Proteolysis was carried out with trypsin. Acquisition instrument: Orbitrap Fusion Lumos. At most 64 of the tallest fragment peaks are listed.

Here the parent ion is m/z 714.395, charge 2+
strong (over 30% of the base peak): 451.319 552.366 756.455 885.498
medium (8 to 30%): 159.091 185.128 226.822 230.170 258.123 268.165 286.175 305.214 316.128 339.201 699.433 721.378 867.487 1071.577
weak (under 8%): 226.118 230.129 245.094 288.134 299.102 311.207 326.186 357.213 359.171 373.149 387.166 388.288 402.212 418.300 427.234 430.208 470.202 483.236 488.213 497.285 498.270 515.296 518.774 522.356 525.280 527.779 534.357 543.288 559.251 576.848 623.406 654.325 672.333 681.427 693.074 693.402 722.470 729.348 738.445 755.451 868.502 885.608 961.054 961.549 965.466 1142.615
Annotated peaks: W immonium 159.091; b2 185.128; AW-CO internal 230.129; AW internal 258.123; b3-H2O 268.165; b3 286.175; WE-CO internal 288.134; cleaved tag 305.214; WE internal 316.128; b4-H2O 339.201; b4 357.213; TAW internal 359.171; WEG internal 373.149; AWE internal 387.166; ATAW internal 430.208; y1 451.319; TAWE internal 488.213; a5 515.296; b5-H2O 525.280; y6-NH3²⁺ 527.779; y2-H2O 534.357; b5 543.288; y2 552.366; b6-H2O 654.325; b6 672.333; y3-H2O 681.427; y3 699.433; b7 729.348; y4-H2O 738.445; y4 756.455; y5-H2O 867.487; y5 885.498; y6 1071.577; y7 1142.615
Assignment: LATAWEGFTK(tmtpro) [near certain]
Modified residues: a TMTpro tag on K10
Elemental formula: C61[13C]7H103N13[15N]2O18
Intensity explained: 78%
Cleavages seen: 8 of 9
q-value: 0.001
Order not fixed by the main ion series: L1-A2